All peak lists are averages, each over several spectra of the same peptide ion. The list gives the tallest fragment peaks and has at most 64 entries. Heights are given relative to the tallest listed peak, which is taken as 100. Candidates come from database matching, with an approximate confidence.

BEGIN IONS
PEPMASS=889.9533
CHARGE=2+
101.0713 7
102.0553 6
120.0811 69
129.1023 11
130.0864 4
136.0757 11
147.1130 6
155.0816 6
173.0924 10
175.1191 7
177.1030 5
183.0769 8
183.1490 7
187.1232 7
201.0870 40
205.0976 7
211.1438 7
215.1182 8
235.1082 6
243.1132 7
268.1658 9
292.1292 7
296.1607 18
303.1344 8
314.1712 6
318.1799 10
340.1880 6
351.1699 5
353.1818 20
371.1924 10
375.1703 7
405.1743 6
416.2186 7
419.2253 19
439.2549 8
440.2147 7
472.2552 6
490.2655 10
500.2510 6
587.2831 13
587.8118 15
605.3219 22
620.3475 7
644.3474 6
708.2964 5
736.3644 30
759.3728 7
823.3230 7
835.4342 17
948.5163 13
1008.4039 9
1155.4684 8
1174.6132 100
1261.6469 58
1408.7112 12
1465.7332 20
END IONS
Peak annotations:
147.1130 y1 +K
318.1799 y3 +GN
419.2253 y4 +T
605.3219 y6 +SV
736.3644 y7 +M
835.4342 y8 +V
948.5163 y9 +L
587.8118 y11 2+ +PE
1408.7112 y13 +FS
1465.7332 y14 +G
201.0870 b2 +EA
314.1712 b3 +L
371.1924 b4 +G
129.1023 y1-H2O
130.0864 y1-NH3
183.0769 b2-H2O
296.1607 b3-H2O
353.1818 b4-H2O
500.2510 b5-H2O
587.2831 b6-H2O
102.0553 a1
173.0924 a2
177.1030 GF-CO internal
205.0976 GF internal
235.1082 FS internal
292.1292 GFS internal
340.1880 PEL internal
439.2549 PELV internal
120.0811 immonium F
Hits:
#1 EALGFSPELVMSVTGNK | 99%
Modifications: none | Formula: C78H127N19O26S | Calculated mass: 1777.8920 Da | Explained intensity: 56% | Backbone bonds with an ion: 11 of 16 | Residues the ladder does not order: E1-A2, F5-S6, P7-E8, S12-V13, G15-N16

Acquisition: Sample origin: Escherichia coli. The data were collected using HCD fragmentation.